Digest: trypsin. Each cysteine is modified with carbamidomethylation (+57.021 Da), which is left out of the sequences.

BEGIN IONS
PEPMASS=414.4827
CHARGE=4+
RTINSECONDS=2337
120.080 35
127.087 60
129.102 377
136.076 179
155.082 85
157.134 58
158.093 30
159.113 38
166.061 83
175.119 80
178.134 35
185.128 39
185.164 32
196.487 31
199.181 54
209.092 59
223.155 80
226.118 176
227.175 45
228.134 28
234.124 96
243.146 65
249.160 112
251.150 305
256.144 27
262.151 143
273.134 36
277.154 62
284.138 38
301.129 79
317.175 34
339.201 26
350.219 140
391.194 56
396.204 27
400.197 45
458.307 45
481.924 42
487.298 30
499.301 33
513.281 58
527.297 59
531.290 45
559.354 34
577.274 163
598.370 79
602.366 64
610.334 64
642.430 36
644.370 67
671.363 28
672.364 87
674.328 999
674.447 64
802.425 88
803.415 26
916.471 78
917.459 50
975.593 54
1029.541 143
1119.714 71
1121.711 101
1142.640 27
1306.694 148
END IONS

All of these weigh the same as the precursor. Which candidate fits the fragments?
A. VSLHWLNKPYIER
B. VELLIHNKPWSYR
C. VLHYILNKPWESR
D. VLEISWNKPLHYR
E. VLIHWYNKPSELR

C
Series b and y, matched ions: 1 for A, 1 for B, 11 for C, 1 for D and 1 for E.

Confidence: 99%
Interpreted peaks:
- 136.076: Imm-Y
- 158.093: y1-NH3
- 175.119: y1
- 185.164: a2
- 262.151: y2
- 350.219: b3
- 391.194: y3
- 513.281: b4
- 527.297: internal-LHYI
- 577.274: y4
- 674.328: y5
- 802.425: y6
- 916.471: y7
- 1029.541: y8
- 1142.640: y9